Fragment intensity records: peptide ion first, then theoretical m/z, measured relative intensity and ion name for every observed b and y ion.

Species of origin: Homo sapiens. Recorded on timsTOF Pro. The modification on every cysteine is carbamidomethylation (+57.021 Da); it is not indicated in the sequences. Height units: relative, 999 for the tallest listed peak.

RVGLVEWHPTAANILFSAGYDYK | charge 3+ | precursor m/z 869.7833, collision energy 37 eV
425.203  664 <y3>
489.269  809 <b8²⁺>
525.351  354 <b5>
537.796  639 <b9²⁺>
588.266  525 <y4>
623.838  645 <b11²⁺>
645.288  449 <y5>
654.393  373 <b6>
659.357  619 <b12²⁺>
716.325  519 <y6>
716.378  449 <b13²⁺>
772.920  917 <b14²⁺>
803.357  544 <y7>
815.909  999 <y15²⁺>
840.473  373 <b7>
884.439  563 <y16²⁺>
950.425  607 <y8>
977.478  455 <y17²⁺>
977.532  367 <b8>
1063.510  531 <y9>
1091.534  449 <y19²⁺>
1092.073  322 <b20²⁺>
1149.587  632 <b21²⁺>
1175.632  461 <b10>
1176.594  677 <y10>
1246.669  449 <b11>

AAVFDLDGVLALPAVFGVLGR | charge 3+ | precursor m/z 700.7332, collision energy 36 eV
458.274  622 <y9²⁺>
501.314  307 <y5>
504.245  357 <b5>
617.329  398 <b6>
648.383  539 <y6>
747.451  348 <y7>
789.378  369 <b8>
818.488  415 <y8>
888.446  373 <b9>
915.541  999 <y9>
1001.530  282 <b10>
1028.625  178 <y10>
1072.567  361 <b11>
1212.746  191 <y12>

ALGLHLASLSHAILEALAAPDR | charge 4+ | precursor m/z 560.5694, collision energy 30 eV
387.199  363 <y3>
458.236  311 <y4>
492.293  288 <b5>
529.273  999 <y5>
550.814  565 <b11²⁺>
586.333  565 <b12²⁺>
642.357  368 <y6>
642.875  528 <b13²⁺>
676.414  288 <b7>
699.417  542 <b14²⁺>
713.394  438 <y7>
763.938  410 <b15²⁺>
799.457  608 <b16²⁺>
963.562  207 <b10>

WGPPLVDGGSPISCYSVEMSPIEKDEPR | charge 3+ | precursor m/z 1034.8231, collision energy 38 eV
401.214  638 <y3>
516.241  460 <y4>
551.298  517 <b5>
650.366  425 <b6>
765.393  723 <b7>
966.468  694 <b10>
983.516  531 <y8>
1063.521  489 <b11>
1069.001  559 <y18²⁺>
1169.538  701 <y21²⁺>
1227.052  723 <y22²⁺>
1263.637  553 <b13>
1276.586  999 <y23²⁺>

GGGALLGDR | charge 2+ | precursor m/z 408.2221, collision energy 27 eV
290.146  552 <y2>
347.167  743 <y3>
460.251  723 <y4>
573.336  736 <y5>
641.325  315 <b8>
644.373  999 <y6>
701.394  519 <y7>

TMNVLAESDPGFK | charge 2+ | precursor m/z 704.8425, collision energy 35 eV
347.138  789 <b3>
446.207  604 <b4>
448.255  999 <y4>
559.291  395 <b5>
630.328  495 <b6>
650.314  747 <y6>
779.357  453 <y7>
850.394  571 <y8>
963.478  714 <y9>

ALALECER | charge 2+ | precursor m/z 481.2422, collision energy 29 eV
256.166  679 <b3>
464.192  387 <y3>
593.235  353 <y4>
706.319  591 <y5>
777.356  999 <y6>
890.440  761 <y7>

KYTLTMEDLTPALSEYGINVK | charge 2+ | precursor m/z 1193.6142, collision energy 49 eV
506.297  999 <b4>
530.330  920 <y5>
607.345  411 <b5>
693.393  833 <y6>
738.385  783 <b6>
867.428  774 <b7>
909.468  284 <y8>
982.455  774 <b8>
1022.552  431 <y9>
1095.539  725 <b9>
1190.642  852 <y11>
1196.587  725 <b10>

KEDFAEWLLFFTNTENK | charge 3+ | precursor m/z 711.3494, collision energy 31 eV
566.787  721 <b9²⁺>
591.277  991 <b5>
706.337  999 <y6>
764.380  761 <b12²⁺>
806.904  182 <y13²⁺>
853.405  365 <y7>
906.399  904 <b7>
1000.473  428 <y8>
1019.483  801 <b8>
1113.557  357 <y9>
1132.567  547 <b9>

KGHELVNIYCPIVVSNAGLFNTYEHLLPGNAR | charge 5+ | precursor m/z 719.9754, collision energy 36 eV
323.183  218 <b3>
417.220  58 <y4>
446.256  326 <b8²⁺>
452.225  301 <b4>
514.273  999 <y5>
527.788  377 <b9²⁺>
565.309  158 <b5>
607.803  429 <b10²⁺>
627.357  733 <y6>
635.831  271 <y11²⁺>
656.329  166 <b11²⁺>
664.378  151 <b6>
692.852  364 <y12²⁺>
712.871  371 <b12²⁺>
740.441  321 <y7>
762.406  198 <b13²⁺>
766.386  244 <y13²⁺>
778.421  168 <b7>
811.940  251 <b14²⁺>
822.928  264 <y14²⁺>
851.439  291 <y15²⁺>
877.500  324 <y8>
886.958  95 <y16²⁺>
891.505  203 <b8>
943.979  271 <y17²⁺>
987.495  176 <y18²⁺>
1006.543  191 <y9>
1037.029  324 <y19²⁺>
1054.568  158 <b9>
1086.563  314 <y20²⁺>
1169.606  156 <y10>
1191.632  314 <y22²⁺>
1214.599  269 <b10>
1270.654  193 <y11>
1271.647  153 <y23²⁺>
1428.711  130 <b25²⁺>

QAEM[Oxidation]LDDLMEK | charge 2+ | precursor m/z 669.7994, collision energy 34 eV
276.155  435 <y2>
329.146  597 <b3>
407.196  415 <y3>
520.280  559 <y4>
635.307  344 <y5>
750.334  999 <y6>
863.418  340 <y7>
1010.453  187 <y8>
1139.496  290 <y9>

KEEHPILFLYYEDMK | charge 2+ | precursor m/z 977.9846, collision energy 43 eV
522.223  999 <y4>
524.246  928 <b4>
685.286  989 <y5>
734.383  662 <b6>
847.467  785 <b7>
848.349  428 <y6>
961.434  459 <y7>
1107.620  816 <b9>
1108.502  703 <y8>
1221.586  336 <y9>

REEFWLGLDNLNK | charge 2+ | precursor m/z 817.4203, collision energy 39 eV
374.240  687 <y3>
488.283  640 <y4>
562.262  804 <b4>
603.310  702 <y5>
748.341  999 <b5>
773.415  476 <y7>
861.425  492 <b6>
886.499  991 <y8>
918.447  180 <b7>
1031.531  398 <b8>
1146.558  827 <b9>
1219.647  890 <y10>
1260.601  187 <b10>
1487.728  273 <b12>

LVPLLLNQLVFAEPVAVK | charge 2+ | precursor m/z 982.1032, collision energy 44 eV
513.340  999 <y5>
536.381  636 <b5>
642.382  757 <y6>
649.465  318 <b6>
713.419  83 <y7>
763.508  620 <b7>
860.488  416 <y8>
891.566  280 <b8>
959.556  500 <y9>
1004.650  620 <b9>
1072.640  272 <y10>
1200.699  76 <y11>
1314.742  416 <y12>
1427.826  424 <y13>